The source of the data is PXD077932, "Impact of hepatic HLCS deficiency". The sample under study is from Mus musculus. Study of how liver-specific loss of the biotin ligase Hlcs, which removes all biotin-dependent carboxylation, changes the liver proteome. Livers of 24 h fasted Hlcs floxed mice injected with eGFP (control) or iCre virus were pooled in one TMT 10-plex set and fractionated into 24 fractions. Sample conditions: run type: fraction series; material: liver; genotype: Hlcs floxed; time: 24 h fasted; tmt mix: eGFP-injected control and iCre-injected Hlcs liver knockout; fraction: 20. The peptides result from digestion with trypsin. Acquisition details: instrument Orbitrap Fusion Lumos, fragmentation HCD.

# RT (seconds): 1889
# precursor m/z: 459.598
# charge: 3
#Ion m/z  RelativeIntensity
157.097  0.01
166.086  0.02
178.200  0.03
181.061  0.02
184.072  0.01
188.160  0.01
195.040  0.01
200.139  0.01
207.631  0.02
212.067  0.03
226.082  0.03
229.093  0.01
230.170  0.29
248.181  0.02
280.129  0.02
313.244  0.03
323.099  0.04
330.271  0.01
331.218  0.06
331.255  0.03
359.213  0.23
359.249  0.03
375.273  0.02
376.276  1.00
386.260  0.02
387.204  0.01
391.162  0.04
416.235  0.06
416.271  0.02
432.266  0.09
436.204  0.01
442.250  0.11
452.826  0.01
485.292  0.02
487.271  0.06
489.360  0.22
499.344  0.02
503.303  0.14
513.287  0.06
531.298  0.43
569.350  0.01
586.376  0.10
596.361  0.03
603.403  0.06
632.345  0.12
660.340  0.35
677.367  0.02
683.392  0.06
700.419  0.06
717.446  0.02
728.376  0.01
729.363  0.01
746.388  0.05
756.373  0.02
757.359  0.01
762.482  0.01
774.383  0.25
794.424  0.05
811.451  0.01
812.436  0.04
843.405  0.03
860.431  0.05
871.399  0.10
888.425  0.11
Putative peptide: (+229.16)-ETAENNLK(+229.16)
P(correct): 0.99
Modified residues: a TMT 6/10/11-plex tag on the N-terminus and a TMT 6/10/11-plex tag on K8 | Chemical formula: C53[13C]8H103N13[15N]2O20 | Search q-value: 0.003 | Species: Mus musculus | Neutral mass: 1375.772 Da
Fragment annotation: 229.093 = int NN; 230.170 = cleaved tag; 331.218 = a1; 359.213 = b1; 359.249 = y1-NH3; 376.276 = y1; 432.266 = a2; 442.250 = b2-H2O; 489.360 = y2; 503.303 = a3; 513.287 = b3-H2O; 531.298 = b3; 586.376 = y3-NH3; 603.403 = y3; 632.345 = a4; 660.340 = b4; 700.419 = y4-NH3; 717.446 = y4; 746.388 = a5; 756.373 = b5-H2O; 757.359 = b5-NH3; 774.383 = b5; 860.431 = a6; 871.399 = b6-NH3; 888.425 = b6